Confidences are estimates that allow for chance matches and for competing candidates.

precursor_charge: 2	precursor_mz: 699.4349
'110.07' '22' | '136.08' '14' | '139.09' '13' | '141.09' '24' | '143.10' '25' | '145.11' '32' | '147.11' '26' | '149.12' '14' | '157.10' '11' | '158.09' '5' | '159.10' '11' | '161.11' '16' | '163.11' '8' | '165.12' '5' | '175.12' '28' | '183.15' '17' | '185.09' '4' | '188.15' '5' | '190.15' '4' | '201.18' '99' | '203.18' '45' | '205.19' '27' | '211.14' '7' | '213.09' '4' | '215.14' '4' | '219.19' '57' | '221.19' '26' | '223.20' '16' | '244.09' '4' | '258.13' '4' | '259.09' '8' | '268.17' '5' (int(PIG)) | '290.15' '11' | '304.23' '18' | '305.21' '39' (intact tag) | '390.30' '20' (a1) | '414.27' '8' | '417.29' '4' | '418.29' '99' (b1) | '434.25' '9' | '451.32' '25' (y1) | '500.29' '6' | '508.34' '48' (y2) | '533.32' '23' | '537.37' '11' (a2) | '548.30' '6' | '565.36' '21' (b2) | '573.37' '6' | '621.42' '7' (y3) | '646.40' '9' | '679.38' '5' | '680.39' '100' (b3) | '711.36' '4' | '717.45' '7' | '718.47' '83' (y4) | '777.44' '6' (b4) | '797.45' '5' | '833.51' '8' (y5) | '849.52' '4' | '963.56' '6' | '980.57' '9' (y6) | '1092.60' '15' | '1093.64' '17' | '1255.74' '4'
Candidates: {"[+304.2054]-LFDPIGK[+304.2054]": 0.99}
Error: +0.9 ppm
Intensity explained: 39%
Backbone bonds with an ion: 6 of 6
Protein: acetate--CoA ligase (PTTT1_LOCUS20508, A0A8J9T2C2)
Species: Phaeodactylum tricornutum
Residues the ladder does not order: none

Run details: This one is from Phaeodactylum tricornutum. The sample: material: cells. Digestion: trypsin. The experiment used LTQ Orbitrap Velos as its mass spectrometer.